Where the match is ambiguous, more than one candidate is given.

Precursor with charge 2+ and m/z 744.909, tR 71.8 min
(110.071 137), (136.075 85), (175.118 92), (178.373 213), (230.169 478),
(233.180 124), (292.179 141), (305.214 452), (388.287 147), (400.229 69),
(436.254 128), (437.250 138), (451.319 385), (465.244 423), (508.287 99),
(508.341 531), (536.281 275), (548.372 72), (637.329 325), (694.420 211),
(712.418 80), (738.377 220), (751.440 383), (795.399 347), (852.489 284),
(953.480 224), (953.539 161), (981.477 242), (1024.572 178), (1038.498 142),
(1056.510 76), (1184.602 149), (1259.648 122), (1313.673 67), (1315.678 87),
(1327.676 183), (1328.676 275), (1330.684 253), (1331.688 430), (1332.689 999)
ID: [+304.2071]-C[+57.0215]ATTGWGK[+304.2071]
Chance of being right: 99%
Modified residues: a TMTpro tag on the N-terminus, carbamidomethylation on C1 and a TMTpro tag on K8; Monoisotopic mass: 1487.8052 Da; Matched intensity: 53%; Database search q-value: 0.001
Explained peaks: 305.21 -> intact tag, 437.25 -> a1+, 451.32 -> y1+, 465.24 -> b1+, 508.29 -> a2+, 508.34 -> y2+, 536.28 -> b2+, 637.33 -> b3+, 694.42 -> y3+, 738.38 -> b4+, 751.44 -> y4+, 795.40 -> b5+, 852.49 -> y5+, 953.48 -> a6+, 953.54 -> y6+, 981.48 -> b6+, 1024.57 -> y7+, 1038.50 -> b7+

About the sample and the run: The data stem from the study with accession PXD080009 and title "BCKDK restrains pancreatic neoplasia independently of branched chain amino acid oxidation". Species: Mus musculus. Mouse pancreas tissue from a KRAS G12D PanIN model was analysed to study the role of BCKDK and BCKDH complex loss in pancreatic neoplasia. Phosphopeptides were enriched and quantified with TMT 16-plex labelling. The sample: material: pancreas tissue; extract: phosphopeptide enrichment (Fe-NTA). Digestion enzyme: trypsin. Instrument and fragmentation method: Orbitrap Fusion Lumos, HCD.